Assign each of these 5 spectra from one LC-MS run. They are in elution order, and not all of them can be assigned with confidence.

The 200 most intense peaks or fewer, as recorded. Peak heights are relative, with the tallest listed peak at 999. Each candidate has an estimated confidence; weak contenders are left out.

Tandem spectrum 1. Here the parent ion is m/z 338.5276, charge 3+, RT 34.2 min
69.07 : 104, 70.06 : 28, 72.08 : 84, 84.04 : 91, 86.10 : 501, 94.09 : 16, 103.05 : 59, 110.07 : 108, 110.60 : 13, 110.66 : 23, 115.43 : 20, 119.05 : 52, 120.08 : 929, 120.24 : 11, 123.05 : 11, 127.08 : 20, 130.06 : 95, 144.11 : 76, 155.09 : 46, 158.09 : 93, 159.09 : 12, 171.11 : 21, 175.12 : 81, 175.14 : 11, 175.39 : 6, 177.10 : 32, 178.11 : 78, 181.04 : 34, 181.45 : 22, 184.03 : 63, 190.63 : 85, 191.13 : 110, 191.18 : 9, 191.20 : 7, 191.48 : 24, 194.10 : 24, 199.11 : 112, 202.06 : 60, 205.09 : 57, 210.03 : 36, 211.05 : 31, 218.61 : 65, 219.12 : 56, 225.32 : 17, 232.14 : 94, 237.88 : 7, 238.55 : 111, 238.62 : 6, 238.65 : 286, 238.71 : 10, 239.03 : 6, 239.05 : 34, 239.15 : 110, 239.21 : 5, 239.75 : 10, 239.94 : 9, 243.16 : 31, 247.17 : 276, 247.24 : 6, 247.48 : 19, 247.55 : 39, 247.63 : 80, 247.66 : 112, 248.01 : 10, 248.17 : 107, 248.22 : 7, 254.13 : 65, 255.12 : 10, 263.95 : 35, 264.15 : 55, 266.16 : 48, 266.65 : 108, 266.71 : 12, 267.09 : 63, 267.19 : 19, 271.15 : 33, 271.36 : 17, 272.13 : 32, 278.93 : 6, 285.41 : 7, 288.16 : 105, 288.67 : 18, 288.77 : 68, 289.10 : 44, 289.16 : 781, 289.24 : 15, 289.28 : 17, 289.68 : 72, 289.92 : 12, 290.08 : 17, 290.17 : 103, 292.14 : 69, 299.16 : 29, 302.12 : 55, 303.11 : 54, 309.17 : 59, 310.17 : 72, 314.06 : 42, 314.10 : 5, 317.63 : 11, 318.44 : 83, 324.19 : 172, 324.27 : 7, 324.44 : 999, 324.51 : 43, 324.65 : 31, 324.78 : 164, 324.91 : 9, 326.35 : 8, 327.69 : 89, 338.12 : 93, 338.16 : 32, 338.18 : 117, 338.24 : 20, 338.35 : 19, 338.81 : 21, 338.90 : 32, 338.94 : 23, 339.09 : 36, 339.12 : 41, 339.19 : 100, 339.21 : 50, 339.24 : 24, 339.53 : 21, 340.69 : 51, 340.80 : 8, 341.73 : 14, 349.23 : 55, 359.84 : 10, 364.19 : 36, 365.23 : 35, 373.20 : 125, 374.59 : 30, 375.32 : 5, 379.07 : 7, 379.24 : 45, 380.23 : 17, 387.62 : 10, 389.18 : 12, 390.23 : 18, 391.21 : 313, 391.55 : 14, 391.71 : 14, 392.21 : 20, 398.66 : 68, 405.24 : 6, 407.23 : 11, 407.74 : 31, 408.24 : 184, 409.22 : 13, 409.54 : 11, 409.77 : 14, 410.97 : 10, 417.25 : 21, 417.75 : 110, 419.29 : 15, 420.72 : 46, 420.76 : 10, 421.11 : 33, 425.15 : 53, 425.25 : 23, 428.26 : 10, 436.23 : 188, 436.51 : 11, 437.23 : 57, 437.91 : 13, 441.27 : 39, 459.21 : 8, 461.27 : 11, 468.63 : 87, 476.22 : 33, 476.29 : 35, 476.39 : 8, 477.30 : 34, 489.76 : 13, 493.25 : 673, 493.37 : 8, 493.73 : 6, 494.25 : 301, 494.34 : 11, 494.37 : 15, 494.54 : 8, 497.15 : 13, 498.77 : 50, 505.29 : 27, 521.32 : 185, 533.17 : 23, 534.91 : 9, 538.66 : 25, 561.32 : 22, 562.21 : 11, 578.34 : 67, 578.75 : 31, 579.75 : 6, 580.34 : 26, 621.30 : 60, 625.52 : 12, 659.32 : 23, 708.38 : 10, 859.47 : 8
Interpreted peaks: y(1) +R 175.12; y(3) +GG 289.16; y(4) +F 436.23; y(5) +G 493.25; b(2) +HK[+43.0058] 309.17; b(3) +V 408.24; b(4) +I 521.32; b(5) +G 578.34; y(1)-NH3 158.09; b(2)-NH3 292.14; b(3)-NH3 391.21; b(5)-NH3 561.32; b(6)-NH3 708.38; internal IG 171.11; internal VIGF 417.25; immonium V 72.08; immonium L/I 86.10; immonium H 110.07; immonium F 120.08; b(3)-NH3 13C 392.21; y(4) 13C 437.23; y(5) 13C 494.25
Proposed sequence: HK[+43.0058]VIGFGGR
Match confidence: 65%
Next best: [+43.0058]-HKVIGFGGR (confidence 25%)
The doubt is over which residue is modified.

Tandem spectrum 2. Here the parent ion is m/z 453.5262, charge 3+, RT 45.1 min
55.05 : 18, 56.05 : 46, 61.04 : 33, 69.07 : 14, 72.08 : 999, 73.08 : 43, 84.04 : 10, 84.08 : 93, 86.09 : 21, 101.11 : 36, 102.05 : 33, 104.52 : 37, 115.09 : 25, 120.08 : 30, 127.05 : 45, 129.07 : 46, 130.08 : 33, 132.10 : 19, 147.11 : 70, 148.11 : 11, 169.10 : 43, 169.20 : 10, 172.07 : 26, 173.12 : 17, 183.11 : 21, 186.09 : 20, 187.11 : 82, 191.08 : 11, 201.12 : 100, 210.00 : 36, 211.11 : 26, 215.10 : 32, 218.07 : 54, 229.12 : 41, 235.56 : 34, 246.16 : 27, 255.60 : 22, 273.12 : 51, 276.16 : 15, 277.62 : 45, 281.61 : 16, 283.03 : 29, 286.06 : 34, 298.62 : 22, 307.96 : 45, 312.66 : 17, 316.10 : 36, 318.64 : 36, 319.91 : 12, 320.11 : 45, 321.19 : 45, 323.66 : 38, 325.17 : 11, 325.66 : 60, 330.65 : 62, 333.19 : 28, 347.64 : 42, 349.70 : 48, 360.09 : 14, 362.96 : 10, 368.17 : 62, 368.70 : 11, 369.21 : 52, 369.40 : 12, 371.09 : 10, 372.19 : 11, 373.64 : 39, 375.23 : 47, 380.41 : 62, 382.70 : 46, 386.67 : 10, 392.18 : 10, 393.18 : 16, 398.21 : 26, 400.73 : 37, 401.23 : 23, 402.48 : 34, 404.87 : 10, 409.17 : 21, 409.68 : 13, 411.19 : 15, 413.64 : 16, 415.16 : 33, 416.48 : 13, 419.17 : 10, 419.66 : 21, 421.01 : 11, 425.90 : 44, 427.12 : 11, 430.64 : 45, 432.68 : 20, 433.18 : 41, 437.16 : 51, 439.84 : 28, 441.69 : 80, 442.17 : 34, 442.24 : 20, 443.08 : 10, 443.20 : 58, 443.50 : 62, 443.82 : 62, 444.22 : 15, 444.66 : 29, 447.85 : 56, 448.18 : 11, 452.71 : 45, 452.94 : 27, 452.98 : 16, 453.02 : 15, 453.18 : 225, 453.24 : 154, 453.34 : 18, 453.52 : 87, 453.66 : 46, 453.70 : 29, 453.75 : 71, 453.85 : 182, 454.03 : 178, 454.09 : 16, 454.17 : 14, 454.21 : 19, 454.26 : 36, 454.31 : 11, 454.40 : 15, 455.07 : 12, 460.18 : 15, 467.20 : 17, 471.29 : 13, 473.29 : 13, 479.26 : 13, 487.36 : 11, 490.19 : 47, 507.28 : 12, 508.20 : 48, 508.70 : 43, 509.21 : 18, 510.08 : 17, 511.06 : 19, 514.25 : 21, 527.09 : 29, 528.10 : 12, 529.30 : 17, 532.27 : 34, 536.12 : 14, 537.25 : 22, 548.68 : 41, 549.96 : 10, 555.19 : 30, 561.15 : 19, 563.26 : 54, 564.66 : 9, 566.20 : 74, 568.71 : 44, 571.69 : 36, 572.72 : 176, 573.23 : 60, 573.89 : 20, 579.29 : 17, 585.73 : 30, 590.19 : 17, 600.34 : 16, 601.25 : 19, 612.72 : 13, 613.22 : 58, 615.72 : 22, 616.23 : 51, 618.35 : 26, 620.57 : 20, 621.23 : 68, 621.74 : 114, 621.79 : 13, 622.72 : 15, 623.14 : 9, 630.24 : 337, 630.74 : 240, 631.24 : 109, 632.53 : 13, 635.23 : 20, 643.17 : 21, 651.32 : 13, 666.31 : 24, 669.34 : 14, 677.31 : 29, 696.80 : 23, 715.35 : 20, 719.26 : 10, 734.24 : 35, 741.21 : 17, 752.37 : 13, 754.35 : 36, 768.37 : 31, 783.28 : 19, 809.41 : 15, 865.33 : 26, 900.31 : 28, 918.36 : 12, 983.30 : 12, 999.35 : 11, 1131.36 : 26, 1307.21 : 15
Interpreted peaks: none
Proposed sequence: no peptide assigned

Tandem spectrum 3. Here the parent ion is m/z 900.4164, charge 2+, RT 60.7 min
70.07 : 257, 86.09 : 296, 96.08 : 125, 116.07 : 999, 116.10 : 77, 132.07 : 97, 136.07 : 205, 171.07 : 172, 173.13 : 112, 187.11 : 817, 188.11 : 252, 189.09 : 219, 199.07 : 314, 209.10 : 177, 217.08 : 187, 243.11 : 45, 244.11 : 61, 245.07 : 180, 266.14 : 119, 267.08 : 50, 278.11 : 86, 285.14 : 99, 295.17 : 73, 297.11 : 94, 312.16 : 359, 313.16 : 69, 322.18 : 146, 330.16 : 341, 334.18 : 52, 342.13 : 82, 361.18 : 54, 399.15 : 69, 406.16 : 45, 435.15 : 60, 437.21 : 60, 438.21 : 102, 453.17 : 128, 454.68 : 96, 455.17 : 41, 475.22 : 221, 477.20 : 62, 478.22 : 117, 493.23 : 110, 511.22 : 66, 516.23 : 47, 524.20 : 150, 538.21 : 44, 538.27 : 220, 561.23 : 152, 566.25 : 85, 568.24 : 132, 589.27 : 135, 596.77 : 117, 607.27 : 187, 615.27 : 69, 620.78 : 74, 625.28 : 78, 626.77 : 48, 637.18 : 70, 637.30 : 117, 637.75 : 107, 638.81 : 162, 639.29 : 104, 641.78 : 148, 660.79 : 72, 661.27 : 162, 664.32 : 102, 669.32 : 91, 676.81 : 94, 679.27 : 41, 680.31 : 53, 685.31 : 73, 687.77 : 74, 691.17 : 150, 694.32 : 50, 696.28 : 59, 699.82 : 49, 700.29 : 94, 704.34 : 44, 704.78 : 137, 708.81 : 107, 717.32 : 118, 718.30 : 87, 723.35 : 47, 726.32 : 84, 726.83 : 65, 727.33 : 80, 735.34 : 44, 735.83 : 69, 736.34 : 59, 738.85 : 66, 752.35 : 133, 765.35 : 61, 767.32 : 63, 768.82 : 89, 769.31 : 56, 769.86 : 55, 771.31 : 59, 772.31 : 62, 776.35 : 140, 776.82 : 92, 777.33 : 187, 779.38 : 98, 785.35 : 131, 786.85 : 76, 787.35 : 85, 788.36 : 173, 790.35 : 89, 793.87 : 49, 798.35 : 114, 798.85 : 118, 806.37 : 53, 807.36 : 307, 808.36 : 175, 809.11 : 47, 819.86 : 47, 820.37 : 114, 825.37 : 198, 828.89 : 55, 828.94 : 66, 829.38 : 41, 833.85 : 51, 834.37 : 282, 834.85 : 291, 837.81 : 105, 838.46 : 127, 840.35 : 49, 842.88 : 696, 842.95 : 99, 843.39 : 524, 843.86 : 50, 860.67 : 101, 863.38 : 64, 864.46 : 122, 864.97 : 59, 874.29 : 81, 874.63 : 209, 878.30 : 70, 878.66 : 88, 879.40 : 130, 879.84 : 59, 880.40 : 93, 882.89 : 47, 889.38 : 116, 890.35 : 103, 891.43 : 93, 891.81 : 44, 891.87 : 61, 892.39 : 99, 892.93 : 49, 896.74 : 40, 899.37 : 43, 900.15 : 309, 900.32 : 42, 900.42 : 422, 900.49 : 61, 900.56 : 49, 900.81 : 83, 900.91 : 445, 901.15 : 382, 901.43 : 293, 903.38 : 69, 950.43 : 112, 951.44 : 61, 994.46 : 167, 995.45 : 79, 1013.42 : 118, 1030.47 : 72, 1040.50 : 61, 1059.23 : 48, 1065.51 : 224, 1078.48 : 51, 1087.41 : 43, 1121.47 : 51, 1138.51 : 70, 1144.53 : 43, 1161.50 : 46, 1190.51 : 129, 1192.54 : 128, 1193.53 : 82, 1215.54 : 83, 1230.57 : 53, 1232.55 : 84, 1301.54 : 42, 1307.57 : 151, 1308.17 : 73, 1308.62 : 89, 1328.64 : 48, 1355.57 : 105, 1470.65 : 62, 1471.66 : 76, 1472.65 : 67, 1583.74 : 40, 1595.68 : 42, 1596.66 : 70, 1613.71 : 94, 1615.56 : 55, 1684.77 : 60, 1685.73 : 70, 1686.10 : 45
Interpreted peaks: y(1) +P 116.07; y(2) +A 187.11; y(5) +HDE 568.24; y(6) +A 639.29; y(7) +I 752.35; y(9) +NQ 994.46; y(10) +A 1065.51; y(12) +NQ 1307.57; y(13) +Y 1470.65; y(13)^2 735.83; y(14) +L 1583.74; b(2) +ES 217.08; b(3) +L 330.16; b(4) +Y 493.23; b(5) +N 607.27; b(6) +Q 735.34; b(7) +A 806.37; b(12)^2 685.31; b(14) +DE 1613.71; b(14)^2 807.36; b(15) +A 1684.77; b(15)^2 842.88; y(8)-NH3 863.38; y(13)-H2O^2 726.83; b(2)-H2O 199.07; b(3)-H2O 312.16; b(4)-H2O 475.22; b(5)-H2O 589.27; b(6)-H2O 717.32; b(6)-NH3 718.30; b(7)-H2O 788.36; b(8)-NH3 903.38; b(9)-H2O 1030.47; b(10)-NH3 1144.53; b(11)-NH3 1215.54; b(12)-NH3^2 676.81; b(14)-H2O 1595.68; b(14)-NH3 1596.66; b(14)-H2O^2 798.35; b(15)-NH3^2 834.37; a(2) 189.09; internal NQ 243.11; internal DE 245.07; internal YN 278.11; internal IAH 322.18; internal IAHD 437.21; immonium P 70.07; immonium L/I 86.09; immonium Y 136.07; y(2) 13C 188.11; b(3)-H2O 13C 313.16; y(13)-H2O^2 13C 727.33; y(13)^2 13C 736.34; b(14)-H2O^2 13C 798.85; b(15)^2 13C 843.39; y(9) 13C 995.45
Proposed sequence: ESLYNQANQIAHDEAP
Match confidence: 99%
Calculated monoisotopic mass: 1798.8122 Da; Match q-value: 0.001; Stretches of unproven order: E1-S2, N8-Q9, D13-E14

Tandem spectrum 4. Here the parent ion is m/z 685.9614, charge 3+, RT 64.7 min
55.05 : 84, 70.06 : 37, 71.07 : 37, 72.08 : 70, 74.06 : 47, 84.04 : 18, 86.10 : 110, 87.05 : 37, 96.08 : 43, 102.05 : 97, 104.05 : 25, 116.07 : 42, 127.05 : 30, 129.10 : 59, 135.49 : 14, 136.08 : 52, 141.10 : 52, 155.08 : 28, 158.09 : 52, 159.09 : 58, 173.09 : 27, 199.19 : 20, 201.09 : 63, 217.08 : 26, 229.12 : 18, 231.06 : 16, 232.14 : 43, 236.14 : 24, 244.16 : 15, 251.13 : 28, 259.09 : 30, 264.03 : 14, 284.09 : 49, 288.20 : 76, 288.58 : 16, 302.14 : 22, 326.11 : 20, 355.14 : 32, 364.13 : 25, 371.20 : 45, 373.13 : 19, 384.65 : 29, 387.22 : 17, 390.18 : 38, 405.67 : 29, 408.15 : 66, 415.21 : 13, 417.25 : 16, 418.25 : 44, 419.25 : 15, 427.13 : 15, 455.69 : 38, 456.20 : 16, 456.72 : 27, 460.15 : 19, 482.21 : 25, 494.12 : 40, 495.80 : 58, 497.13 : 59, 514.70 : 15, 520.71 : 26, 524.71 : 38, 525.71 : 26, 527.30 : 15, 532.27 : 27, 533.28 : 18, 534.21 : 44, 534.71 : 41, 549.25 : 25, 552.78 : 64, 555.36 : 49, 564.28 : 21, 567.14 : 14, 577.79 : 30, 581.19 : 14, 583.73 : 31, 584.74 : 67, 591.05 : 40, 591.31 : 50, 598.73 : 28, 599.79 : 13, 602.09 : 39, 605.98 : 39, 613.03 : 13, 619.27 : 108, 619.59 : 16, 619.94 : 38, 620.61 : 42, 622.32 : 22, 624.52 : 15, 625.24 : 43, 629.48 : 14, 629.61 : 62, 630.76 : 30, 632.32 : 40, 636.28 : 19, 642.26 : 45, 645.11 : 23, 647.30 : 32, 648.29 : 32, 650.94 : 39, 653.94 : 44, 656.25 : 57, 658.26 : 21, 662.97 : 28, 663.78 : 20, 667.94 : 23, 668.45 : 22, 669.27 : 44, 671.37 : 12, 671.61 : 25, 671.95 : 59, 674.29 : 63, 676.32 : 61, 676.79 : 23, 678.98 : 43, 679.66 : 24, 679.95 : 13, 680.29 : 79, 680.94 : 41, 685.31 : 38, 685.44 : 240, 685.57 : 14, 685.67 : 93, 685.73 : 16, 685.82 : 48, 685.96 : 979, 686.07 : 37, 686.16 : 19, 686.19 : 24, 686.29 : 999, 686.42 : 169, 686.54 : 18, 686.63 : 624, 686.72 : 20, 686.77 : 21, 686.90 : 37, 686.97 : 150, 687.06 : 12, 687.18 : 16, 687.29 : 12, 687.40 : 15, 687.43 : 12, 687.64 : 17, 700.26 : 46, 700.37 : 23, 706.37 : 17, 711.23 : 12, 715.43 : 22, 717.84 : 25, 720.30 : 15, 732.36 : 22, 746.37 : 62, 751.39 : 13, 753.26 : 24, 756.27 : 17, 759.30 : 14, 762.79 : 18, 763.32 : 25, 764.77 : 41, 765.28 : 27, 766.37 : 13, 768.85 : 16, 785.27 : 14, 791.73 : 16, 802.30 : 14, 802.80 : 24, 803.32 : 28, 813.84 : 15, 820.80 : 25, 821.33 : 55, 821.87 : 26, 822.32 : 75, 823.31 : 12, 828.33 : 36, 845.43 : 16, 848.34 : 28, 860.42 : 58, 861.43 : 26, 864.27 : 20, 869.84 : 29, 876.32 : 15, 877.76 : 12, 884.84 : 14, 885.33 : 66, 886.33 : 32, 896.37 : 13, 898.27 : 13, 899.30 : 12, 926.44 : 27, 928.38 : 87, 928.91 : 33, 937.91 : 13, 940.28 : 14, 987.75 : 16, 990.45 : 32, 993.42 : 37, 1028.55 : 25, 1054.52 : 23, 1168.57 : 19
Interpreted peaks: y(2) +LR 288.20; y(3) +E 417.25; y(4) +D 532.27; y(5) +D 647.30; y(6) +V 746.37; y(7) +N 860.42; y(11)^2 700.26; y(12)^2 +E 764.77; y(13)^2 +L 821.33; y(15)^2 +TL 928.38; b(2) +AE 201.09; b(3) +T 302.14; y(1)-NH3 158.09; y(12)-NH3^2 756.27; a(2) 173.09; p-H2O^3 679.95; p-NH3^3 680.29; p^3 685.96; immonium V 72.08; immonium L/I 86.10; immonium E 102.05; y(4) 13C 533.28; y(12)^2 13C 765.28; y(7) 13C 861.43
Proposed sequence: AETLLEENEENVDDELR plus a calcium ion in place of two protons (+37.947 Da), site not determined
Match confidence: 90%

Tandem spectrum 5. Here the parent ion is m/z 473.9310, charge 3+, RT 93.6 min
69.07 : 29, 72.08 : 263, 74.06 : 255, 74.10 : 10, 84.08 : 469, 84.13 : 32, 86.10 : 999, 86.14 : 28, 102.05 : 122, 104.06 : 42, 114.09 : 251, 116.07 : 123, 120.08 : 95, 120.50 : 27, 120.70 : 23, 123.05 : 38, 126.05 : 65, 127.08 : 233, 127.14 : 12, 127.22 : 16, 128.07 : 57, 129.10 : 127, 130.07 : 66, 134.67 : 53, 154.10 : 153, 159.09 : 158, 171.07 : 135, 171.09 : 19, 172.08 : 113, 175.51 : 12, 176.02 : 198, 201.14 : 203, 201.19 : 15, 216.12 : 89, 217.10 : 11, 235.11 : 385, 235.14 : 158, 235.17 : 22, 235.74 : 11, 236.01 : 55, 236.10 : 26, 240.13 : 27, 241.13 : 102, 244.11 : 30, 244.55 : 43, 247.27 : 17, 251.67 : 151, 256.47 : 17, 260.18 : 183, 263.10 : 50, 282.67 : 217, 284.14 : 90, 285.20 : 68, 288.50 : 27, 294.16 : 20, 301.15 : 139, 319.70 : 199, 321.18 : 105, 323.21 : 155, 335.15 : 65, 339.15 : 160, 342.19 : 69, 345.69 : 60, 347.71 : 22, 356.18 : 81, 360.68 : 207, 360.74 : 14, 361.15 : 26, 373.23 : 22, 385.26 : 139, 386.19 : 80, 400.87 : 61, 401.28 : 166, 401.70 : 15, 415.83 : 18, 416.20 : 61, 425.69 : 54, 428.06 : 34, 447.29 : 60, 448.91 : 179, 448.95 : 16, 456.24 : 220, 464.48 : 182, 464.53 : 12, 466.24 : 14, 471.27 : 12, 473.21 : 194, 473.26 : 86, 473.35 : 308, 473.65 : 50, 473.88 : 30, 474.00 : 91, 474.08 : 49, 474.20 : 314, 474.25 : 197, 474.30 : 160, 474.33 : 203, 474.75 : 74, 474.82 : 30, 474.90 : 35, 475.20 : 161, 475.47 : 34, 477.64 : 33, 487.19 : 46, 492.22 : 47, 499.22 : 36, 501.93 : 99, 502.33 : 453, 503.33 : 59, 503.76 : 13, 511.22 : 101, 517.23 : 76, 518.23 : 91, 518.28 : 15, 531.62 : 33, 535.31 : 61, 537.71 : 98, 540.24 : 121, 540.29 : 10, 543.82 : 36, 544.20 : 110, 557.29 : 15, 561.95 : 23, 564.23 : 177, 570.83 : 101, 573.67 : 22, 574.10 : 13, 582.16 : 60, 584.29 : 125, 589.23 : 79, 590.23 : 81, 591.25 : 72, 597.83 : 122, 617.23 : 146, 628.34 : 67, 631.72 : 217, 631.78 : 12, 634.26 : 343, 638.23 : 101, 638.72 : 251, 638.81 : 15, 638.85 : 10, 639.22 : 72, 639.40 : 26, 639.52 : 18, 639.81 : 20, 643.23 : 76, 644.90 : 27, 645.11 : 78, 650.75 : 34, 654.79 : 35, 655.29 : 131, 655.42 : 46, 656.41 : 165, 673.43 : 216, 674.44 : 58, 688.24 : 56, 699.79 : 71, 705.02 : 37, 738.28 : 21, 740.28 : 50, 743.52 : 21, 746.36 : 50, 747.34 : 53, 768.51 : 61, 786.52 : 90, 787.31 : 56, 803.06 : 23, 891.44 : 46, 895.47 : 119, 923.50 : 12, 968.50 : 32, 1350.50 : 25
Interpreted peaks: y(3) +IIR 401.28; y(3)^2 201.14; y(4) +T 502.33; y(4)^2 251.67; y(5) +K[+43.0058] 673.43; y(6) +I 786.52; y(8)^2 +WN 543.82; b(2) +FD 263.10; b(5) +AWN 634.26; b(6) +I 747.34; y(5)-H2O 655.42; y(5)-NH3 656.41; y(6)-H2O 768.51; y(8)-NH3^2 535.31; y(9)-NH3^2 570.83; y(10)-NH3^2 628.34; b(5)-NH3 617.23; a(2) 235.11; immonium T 74.06; immonium L/I 86.10; immonium F 120.08; immonium W 159.09; y(4) 13C 503.33
Proposed sequence: FDAWNIK[+43.0058]TIIR
Match confidence: 90%
Calculated monoisotopic mass: 1418.7670 Da; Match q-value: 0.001; Stretches of unproven order: F1-D2, W4-N5, I9-R11

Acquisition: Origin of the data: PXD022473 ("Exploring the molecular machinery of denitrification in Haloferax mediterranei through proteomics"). The sample is from Haloferax mediterranei ATCC 33500. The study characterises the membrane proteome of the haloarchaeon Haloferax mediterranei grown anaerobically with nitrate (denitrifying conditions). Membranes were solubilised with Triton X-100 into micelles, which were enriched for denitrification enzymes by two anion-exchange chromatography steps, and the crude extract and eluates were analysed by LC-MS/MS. Experimental condition: strain: R-4 (ATCC 33500); material: membrane fraction (detergent micelles); genotype: wild type; treatment: anaerobic with 50 mM nitrate (denitrifying); time: 6 days anaerobic incubation; medium: 20% salt water with 0.5% yeast extract; extract: Triton X-100 solubilised membrane proteins; method: reversed-phase peptide LC, positive ESI QTOF, Auto MS/MS. The sample was digested using trypsin. Peptides were fragmented with CID.